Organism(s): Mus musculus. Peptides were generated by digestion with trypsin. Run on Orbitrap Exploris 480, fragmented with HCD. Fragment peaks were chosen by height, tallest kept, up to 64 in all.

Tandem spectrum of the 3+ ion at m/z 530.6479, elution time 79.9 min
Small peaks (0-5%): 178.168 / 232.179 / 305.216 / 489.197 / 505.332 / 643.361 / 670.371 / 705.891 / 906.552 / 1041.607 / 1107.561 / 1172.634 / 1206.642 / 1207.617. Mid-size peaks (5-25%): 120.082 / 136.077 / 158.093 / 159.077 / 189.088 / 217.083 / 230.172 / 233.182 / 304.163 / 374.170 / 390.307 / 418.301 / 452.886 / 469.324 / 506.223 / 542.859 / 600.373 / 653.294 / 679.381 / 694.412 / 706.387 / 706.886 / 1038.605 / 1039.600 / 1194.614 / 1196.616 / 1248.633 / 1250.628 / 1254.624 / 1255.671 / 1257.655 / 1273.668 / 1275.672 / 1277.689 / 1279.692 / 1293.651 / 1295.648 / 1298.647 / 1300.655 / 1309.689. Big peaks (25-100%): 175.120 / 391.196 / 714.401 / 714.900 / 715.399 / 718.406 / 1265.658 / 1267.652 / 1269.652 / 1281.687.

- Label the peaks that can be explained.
  175.120 → y1
304.163 → y2
391.196 → y3
506.223 → y4
653.294 → y5
1172.634 → y7
418.301 → b1
505.332 → b2
469.324 → b3(2+)
542.859 → b4(2+)
600.373 → b5(2+)
158.093 → y1-NH3
374.170 → y3-NH3
489.197 → y4-NH3
390.307 → a1
120.082 → immonium F
305.216 → whole tag

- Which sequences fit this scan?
  (+304.21)-LSK(+304.21)FDSER (high)